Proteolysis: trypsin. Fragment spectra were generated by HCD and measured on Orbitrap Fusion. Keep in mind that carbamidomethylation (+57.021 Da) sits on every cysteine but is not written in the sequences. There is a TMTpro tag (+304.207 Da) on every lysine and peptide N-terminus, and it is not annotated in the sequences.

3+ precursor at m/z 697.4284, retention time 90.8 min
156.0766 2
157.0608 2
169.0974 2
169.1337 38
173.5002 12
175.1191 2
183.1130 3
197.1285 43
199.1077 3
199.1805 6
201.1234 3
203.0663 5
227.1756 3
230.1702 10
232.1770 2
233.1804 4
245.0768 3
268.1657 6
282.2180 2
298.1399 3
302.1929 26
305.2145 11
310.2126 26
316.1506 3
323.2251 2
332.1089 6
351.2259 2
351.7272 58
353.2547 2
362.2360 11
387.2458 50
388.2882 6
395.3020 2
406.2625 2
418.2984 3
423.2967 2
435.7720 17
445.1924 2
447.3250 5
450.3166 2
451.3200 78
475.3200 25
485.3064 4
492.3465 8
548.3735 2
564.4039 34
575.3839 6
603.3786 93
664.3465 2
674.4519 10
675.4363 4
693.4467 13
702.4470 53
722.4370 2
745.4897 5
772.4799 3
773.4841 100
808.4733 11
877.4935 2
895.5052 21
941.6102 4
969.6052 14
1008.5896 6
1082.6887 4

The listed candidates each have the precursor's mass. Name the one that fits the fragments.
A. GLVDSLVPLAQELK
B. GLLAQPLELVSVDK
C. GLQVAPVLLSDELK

Chosen: C (GLQVAPVLLSDELK). How many b and y ions does each candidate match? 6 for A, 4 for B and 13 for C.

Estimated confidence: 99%
Labelled peaks: {"y1+": 451.32, "y2+": 564.40, "y3+": 693.45, "y4+": 808.47, "y5+": 895.51, "y6+": 1008.59, "b1+": 362.24, "b2+": 475.32, "b3+": 603.38, "b4+": 702.45, "b5+": 773.48, "b7+": 969.61, "b8+": 1082.69, "y3-H2O+": 675.44, "y5-H2O+": 877.49, "a2+": 447.33, "a3+": 575.38, "a4+": 674.45, "a5+": 745.49, "a7+": 941.61, "int. AP": 169.10, "int. PV-CO": 169.13, "int. LS-H2O": 183.11, "int. PV": 197.13, "int. LL-CO": 199.18, "int. LS": 201.12, "int. SD": 203.07, "int. LL": 227.18, "int. DE": 245.08, "int. VAP": 268.17, "int. LSD-H2O": 298.14, "int. PVL": 310.21, "int. LSD": 316.15, "int. SDE": 332.11, "int. PVLL": 423.30, "int. LSDE": 445.19, "whole tag": 305.21}